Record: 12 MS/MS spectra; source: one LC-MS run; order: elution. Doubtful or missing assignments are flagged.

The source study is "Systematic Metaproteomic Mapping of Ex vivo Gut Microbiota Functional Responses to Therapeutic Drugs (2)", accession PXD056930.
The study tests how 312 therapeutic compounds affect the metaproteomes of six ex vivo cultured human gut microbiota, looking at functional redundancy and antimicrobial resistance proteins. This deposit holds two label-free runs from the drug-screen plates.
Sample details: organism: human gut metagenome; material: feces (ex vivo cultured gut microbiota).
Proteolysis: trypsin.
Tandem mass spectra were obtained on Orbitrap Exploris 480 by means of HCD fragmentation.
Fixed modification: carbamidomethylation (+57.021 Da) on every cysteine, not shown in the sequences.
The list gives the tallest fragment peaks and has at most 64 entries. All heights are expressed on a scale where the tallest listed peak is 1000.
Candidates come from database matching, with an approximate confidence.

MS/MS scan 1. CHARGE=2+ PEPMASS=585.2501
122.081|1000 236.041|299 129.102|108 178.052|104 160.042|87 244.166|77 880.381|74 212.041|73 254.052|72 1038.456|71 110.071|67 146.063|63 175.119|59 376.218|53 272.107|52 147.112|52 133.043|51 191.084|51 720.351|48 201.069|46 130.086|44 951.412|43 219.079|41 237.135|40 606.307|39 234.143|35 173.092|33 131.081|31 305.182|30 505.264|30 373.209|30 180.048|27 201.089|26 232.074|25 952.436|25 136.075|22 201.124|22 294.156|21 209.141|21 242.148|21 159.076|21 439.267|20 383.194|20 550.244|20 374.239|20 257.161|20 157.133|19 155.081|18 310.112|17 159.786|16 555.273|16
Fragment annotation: nothing assigned
Top hit: not identified

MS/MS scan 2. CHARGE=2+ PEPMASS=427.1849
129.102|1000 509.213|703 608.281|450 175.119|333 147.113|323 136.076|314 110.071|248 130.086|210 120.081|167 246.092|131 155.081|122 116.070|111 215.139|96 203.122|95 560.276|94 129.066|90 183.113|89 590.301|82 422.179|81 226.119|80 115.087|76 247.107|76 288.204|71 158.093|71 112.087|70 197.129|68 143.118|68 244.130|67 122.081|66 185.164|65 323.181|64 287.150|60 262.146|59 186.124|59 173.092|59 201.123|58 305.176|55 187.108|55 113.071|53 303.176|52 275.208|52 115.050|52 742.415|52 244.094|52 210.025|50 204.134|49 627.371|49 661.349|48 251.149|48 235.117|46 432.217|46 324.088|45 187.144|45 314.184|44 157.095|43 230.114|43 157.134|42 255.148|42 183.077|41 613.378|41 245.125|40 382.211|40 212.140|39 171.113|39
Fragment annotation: 175.119 y1 +R; 422.179 y3 +CS; 509.213 y4 +S; 608.281 y5 +V; 115.050 b2 +GG; 246.092 b3 +M; 158.093 y1-NH3; 245.125 y2-NH3; 112.087 R-NH3 immonium
Top hit: GGMVSCSR, probability 95%
Mass error: -3.5 ppm | Bonds covered: 5 of 7 | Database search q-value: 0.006 | Stretches of unproven order: C6-S7

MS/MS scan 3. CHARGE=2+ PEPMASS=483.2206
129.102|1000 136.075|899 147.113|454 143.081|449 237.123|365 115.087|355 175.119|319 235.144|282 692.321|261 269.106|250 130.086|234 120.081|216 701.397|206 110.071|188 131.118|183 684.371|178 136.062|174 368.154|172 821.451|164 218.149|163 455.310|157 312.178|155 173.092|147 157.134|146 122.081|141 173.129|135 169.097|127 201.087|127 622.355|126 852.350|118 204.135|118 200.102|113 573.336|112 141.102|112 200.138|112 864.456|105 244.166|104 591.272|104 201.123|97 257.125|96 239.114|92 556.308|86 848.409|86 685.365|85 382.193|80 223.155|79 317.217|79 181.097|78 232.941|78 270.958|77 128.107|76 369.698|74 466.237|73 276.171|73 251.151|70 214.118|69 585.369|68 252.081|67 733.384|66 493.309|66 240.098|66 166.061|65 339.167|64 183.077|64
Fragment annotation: 175.119 y1 +R; 591.272 y5; 692.321 y6 +T; 852.350 y7 +C
Top hit: LCTTEADR, probability 75%

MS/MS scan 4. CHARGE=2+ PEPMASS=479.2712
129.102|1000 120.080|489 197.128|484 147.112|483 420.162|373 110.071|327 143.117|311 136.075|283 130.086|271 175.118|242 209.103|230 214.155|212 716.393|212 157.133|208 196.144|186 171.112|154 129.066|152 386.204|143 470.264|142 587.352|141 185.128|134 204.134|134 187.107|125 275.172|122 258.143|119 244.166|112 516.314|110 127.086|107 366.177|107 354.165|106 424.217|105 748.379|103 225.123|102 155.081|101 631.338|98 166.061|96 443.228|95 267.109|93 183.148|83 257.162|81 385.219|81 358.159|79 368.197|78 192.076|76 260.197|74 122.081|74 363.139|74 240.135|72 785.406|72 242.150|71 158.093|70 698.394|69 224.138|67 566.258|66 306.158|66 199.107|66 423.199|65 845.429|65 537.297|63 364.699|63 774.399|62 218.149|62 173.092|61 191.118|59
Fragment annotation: 147.112 y1 +K; 275.172 y2 +Q; 516.314 y4 +LQ; 587.352 y5 +A; 716.393 y6 +E; 242.150 b2 +QI; 129.102 y1-H2O; 130.086 y1-NH3; 257.162 y2-H2O; 258.143 y2-NH3; 385.219 y3-H2O; 386.204 y3-NH3; 224.138 b2-H2O; 225.123 b2-NH3; 354.165 b3-NH3; 424.217 b4-H2O; 537.297 b5-H2O; 214.155 a2; 470.264 prec-H2O 2+
Top hit: QIEALQQK, probability 90%
Mass error: -1.3 ppm | Bonds covered: 5 of 7 | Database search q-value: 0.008 | Stretches of unproven order: Q1-I2, L5-Q6

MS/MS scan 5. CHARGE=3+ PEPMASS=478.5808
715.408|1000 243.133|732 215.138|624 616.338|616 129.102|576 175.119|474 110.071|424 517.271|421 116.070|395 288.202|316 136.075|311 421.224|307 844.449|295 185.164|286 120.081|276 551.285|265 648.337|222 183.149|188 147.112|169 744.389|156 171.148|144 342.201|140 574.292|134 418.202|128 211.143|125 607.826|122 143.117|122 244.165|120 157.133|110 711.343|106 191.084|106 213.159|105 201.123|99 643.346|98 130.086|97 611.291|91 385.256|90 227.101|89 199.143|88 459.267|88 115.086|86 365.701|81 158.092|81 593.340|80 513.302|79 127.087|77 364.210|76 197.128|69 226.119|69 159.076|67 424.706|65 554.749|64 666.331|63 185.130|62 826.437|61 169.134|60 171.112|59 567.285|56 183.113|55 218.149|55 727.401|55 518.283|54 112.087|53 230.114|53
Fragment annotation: 175.119 y1 +R; 459.267 y5; 574.292 y6 +D; 711.343 y7 +H; 424.706 y8 2+ +H; 554.749 y10 2+ +ME; 611.291 y11 2+ +I; 213.159 b2 +IV; 158.092 y1-NH3; 185.164 a2; 110.071 H immonium; 112.087 R-NH3 immonium
Top hit: IVIMEHHDGGIGR, probability 99%
Mass error: -2.7 ppm | Bonds covered: 7 of 12 | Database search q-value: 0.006 | Stretches of unproven order: I1-V2, M4-E5, G9-G12

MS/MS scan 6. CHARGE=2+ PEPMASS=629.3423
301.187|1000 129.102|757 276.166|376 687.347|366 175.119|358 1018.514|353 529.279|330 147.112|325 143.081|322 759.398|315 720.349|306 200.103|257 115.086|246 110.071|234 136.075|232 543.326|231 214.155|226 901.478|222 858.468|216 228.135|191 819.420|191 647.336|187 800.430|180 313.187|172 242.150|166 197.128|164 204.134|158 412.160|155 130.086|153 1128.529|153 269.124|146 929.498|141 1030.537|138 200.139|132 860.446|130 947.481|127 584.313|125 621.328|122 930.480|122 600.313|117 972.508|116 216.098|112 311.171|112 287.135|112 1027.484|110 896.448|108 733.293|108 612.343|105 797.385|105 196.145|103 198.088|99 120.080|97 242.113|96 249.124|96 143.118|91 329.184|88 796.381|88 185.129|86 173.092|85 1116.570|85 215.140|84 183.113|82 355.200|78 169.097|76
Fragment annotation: 175.119 y1 +R; 543.326 y5; 759.398 y7 +SE; 858.468 y8 +V; 929.498 y9 +A; 228.135 b2 +LN; 329.184 b3 +T; 311.171 b3-H2O; 200.139 a2; 301.187 a3; 269.124 NTA-H2O internal; 287.135 NTA internal
Top hit: LNTAVSEPIASR, probability 90%
Mass error: -1.9 ppm | Bonds covered: 6 of 11 | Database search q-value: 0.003 | Stretches of unproven order: L1-N2, S6-E7, P8-S11

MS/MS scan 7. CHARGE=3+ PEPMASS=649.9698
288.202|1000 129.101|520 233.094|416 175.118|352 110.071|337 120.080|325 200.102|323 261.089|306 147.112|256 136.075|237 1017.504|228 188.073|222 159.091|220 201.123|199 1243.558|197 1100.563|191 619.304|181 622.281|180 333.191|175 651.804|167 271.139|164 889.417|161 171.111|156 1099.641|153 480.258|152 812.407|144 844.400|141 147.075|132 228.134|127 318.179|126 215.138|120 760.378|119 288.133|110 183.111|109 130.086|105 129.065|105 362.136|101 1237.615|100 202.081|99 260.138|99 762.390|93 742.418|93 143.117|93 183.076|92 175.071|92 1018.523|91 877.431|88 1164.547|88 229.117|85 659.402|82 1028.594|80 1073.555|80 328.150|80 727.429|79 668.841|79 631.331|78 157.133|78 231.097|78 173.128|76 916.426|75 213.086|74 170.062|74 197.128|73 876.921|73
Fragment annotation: 175.118 y1 +R; 288.202 y2 +L; 631.331 y5 +EVD; 760.378 y6 +E; 889.417 y7 +E; 1017.504 y8 +K; 1164.547 y9 +M(+15.99); 844.400 y13 2+; 261.089 b2 +ME; 362.136 b3 +T; 1237.615 y10-CH4SO; 812.407 y13-CH4SO 2+; 233.094 a2; 110.071 H immonium; 159.091 W immonium
Top hit: METWVHM(+15.99)KEEEVDLR, probability 99%
Mass error: +0.5 ppm | Bonds covered: 9 of 14 | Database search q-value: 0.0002 | Stretches of unproven order: M1-E2, W4-H6, E11-D13

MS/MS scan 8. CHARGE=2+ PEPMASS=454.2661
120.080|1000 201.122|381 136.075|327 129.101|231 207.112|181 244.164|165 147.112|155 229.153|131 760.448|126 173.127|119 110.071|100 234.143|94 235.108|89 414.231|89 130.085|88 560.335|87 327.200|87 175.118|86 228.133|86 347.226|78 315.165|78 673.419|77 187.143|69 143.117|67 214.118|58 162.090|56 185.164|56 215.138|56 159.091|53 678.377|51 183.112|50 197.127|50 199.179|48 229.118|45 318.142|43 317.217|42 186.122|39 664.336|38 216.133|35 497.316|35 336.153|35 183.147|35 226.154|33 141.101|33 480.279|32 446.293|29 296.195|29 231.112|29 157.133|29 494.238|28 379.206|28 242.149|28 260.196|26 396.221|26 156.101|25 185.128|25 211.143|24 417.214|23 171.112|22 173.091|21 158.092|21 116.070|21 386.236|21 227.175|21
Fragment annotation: 147.112 y1 +K; 234.143 y2 +S; 347.226 y3 +I; 446.293 y4 +V; 560.335 y5 +N; 673.419 y6 +I; 760.448 y7 +S; 235.108 b2 +FS; 129.101 y1-H2O; 130.085 y1-NH3; 216.133 y2-H2O; 215.138 y4-NH3 2+; 207.112 a2; 315.165 SIN internal; 327.200 INV internal; 414.231 SINV internal; 120.080 F immonium
Top hit: FSINVISK, probability 98%
Mass error: +0.2 ppm | Bonds covered: 7 of 7 | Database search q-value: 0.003 | Stretches of unproven order: none

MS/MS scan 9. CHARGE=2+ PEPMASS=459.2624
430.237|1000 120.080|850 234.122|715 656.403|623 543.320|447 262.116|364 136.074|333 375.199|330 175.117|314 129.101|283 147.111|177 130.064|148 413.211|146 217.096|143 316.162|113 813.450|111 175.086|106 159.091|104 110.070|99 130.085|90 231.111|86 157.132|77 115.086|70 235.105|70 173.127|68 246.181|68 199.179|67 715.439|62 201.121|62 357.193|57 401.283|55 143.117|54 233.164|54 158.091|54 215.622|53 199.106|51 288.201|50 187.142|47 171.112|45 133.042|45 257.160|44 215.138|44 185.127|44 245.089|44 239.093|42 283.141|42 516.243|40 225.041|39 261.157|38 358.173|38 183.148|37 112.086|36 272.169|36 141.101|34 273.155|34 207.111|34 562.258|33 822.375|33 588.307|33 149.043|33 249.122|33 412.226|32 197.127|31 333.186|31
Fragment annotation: 175.117 y1 +R; 333.186 y3 +TG; 430.237 y4 +P; 215.622 y4 2+; 543.320 y5 +I; 656.403 y6 +L; 262.116 b2 +NF; 375.199 b3 +L; 158.091 y1-NH3; 316.162 y3-NH3; 412.226 y4-H2O; 413.211 y4-NH3; 207.111 y4-NH3 2+; 245.089 b2-NH3; 357.193 b3-H2O; 358.173 b3-NH3; 234.122 a2; 171.112 PT-CO internal; 199.106 PT internal; 233.164 FL-CO internal; 261.157 FL internal; 112.086 R-NH3 immonium; 120.080 F immonium
Top hit: NFLIPTGR, probability 85%
Mass error: -3.1 ppm | Bonds covered: 5 of 7 | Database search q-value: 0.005 | Stretches of unproven order: N1-F2, T6-G7

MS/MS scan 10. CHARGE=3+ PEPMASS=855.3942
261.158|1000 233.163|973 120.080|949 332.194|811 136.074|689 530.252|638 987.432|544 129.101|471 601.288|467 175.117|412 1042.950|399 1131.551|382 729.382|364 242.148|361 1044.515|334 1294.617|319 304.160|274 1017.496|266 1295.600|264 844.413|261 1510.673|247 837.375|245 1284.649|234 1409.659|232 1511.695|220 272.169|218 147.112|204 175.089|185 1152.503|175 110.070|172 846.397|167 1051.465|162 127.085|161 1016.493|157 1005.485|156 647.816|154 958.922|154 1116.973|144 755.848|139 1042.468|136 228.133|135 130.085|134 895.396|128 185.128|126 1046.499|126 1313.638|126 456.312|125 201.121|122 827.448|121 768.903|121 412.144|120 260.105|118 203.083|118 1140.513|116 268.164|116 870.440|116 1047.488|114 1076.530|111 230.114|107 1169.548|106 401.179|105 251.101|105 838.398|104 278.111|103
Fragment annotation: nothing assigned
Top hit: not identified

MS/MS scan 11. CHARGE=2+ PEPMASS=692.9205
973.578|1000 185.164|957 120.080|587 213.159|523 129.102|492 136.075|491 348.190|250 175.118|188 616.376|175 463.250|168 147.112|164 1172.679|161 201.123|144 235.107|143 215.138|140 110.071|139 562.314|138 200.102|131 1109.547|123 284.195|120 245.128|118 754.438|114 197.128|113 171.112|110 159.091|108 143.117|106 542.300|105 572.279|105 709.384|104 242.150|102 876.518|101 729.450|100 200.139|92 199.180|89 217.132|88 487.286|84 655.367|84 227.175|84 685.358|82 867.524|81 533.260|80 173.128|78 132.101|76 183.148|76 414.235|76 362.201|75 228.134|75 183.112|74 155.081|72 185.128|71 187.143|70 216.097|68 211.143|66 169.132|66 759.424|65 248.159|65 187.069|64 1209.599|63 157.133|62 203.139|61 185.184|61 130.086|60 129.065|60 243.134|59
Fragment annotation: 175.118 y1 +R; 616.376 y6; 729.450 y7 +I; 876.518 y8 +F; 973.578 y9 +P; 487.286 y9 2+; 1172.679 y11 +AQ; 213.159 b2 +LV; 284.195 b3 +A; 245.128 y2-NH3; 185.164 a2; 143.117 VA-CO internal; 157.133 LA-CO internal; 171.112 VA internal; 185.128 LA internal; 199.180 LL-CO internal; 200.102 AQ internal; 227.175 LL internal; 120.080 F immonium
Top hit: LVAQPFIGLLASR, probability 95%
Mass error: +1.9 ppm | Bonds covered: 7 of 12 | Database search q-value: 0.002 | Stretches of unproven order: L1-V2, G8-S12
Probable second peptide in the scan: VLGDKIQLVGDDLFVTNTK, 3+, precursor 692.38. Ions: 147.112 y1; 248.159 y2; 362.201 y3; 463.250 y4; 562.314 y5; 709.384 y6; 754.438 b7; 867.524 b8; 1109.547 y10

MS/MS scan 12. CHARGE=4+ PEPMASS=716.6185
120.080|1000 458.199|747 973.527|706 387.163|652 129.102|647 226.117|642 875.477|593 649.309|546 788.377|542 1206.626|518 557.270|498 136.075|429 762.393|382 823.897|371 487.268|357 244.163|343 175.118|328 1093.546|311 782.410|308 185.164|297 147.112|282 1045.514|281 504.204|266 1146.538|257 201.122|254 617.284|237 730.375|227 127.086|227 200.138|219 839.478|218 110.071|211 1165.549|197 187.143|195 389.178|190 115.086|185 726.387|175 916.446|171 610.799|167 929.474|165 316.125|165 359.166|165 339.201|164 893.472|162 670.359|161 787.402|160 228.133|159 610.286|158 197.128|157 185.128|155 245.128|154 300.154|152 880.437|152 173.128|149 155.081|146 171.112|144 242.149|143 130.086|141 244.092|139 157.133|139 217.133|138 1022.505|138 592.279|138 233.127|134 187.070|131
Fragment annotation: 147.112 y1 +K; 244.163 y2 +P; 973.527 y8; 487.268 y8 2+; 200.138 b2 +AK; 788.377 b15 2+; 823.897 b16 2+ +A; 880.437 b17 2+ +L; 129.102 y1-H2O; 130.086 y1-NH3; 244.092 GAD internal; 300.154 DAL internal; 389.178 PYQ internal; 504.204 PYQD internal; 730.375 PYQDLL internal; 120.080 F immonium; 136.075 Y immonium
Top hit: AKMEAAGADRFAIQDALMPYQDLLPK, probability 90%
Mass error: +1.4 ppm | Bonds covered: 7 of 25 | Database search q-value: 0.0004 | Stretches of unproven order: A1-K2, M3-D15, P19-L24